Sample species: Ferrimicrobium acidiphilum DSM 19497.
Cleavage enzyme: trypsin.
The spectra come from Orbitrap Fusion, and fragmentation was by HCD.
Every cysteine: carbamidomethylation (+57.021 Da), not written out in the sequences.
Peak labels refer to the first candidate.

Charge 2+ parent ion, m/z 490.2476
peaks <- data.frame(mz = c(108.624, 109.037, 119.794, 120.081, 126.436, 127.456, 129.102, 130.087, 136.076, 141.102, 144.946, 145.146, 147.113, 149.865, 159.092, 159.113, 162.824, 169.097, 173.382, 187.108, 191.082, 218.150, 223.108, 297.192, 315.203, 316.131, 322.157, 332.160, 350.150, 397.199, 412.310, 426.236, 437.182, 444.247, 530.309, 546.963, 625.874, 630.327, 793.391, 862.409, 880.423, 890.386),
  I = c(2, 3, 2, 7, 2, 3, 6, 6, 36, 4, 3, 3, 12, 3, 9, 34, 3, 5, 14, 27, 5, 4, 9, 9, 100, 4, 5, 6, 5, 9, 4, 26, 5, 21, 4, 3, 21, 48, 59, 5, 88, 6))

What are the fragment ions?
m/z 147.11: y1 +K
m/z 218.15: y2 +A
m/z 315.20: y3 +P
m/z 444.25: y4 +E
m/z 630.33: y5 +W
m/z 793.39: y6 +Y
m/z 397.20: y6 2+
m/z 880.42: y7 +S
m/z 187.11: b2 +VS
m/z 129.10: y1-H2O
m/z 130.09: y1-NH3
m/z 297.19: y3-H2O
m/z 426.24: y4-H2O
m/z 862.41: y7-H2O
m/z 169.10: b2-H2O
m/z 332.16: b3-H2O
m/z 159.11: a2
m/z 316.13: int WE
m/z 322.16: int YW-CO
m/z 350.15: int YW
m/z 437.18: int SYW
m/z 136.08: imm. Y
m/z 159.09: imm. W

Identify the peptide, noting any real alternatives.
VSYWEPAK, 99%

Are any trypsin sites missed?
No missed cleavages.

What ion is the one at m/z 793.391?
m/z 793.391 is y6: the last 6 residues (YWEPAK), charge 1+.

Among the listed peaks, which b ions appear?
b2.